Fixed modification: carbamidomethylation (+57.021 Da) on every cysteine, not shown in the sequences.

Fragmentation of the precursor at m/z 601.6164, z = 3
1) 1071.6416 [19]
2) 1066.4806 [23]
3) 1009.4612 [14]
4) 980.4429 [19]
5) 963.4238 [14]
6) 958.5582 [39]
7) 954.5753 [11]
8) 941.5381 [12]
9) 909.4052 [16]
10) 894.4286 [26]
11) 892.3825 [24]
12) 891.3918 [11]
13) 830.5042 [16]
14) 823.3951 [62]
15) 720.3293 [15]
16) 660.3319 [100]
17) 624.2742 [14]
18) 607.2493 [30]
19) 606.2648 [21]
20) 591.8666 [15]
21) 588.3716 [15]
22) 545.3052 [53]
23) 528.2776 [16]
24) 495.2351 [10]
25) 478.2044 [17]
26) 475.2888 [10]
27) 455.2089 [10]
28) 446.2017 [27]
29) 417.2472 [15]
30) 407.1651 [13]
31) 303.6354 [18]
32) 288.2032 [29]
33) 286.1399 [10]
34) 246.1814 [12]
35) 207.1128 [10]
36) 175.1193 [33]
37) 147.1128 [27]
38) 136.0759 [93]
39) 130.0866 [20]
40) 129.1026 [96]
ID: QASHAQ(deam)LGDAYDQEIR - confident, 98%
PTMs: deamidation on Q6
Formula: C75H115N23O29
Monoisotopic mass: 1801.8231 Da
Precursor error: +2.4 ppm
Matched intensity: 71%
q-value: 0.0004
Matched peaks: 136.0759: Y immonium, 175.1193: y1, 286.1399: internal-LGD, 288.2032: y2, 303.6354: b6-H2O++, 407.1651: b4-NH3, 417.2472: y3, 446.2017: b9-H2O++, 455.2089: b9++, 478.2044: b5-NH3, 495.2351: b5, 528.2776: y4-NH3, 545.3052: y4, 606.2648: b6-H2O, 607.2493: b6-NH3, 624.2742: b6, 660.3319: y5, 720.3293: b7-NH3, 823.3951: y6, 891.3918: b9-H2O, 892.3825: b9-NH3, 894.4286: y7, 909.4052: b9, 963.4238: b10-NH3, 980.4429: b10, 1009.4612: y8, 1066.4806: y9

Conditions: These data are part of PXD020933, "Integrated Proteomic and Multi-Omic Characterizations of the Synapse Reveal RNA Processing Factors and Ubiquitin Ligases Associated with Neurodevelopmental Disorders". The study covers Homo sapiens and Mus musculus. Conditions of this sample: strain: hiPSC-derived induced neurons; material: induced neurons; time: 3 weeks; extract: postsynaptic density fraction. Digestion protease: trypsin. Peptides were fragmented with HCD and the spectra were recorded on Q Exactive.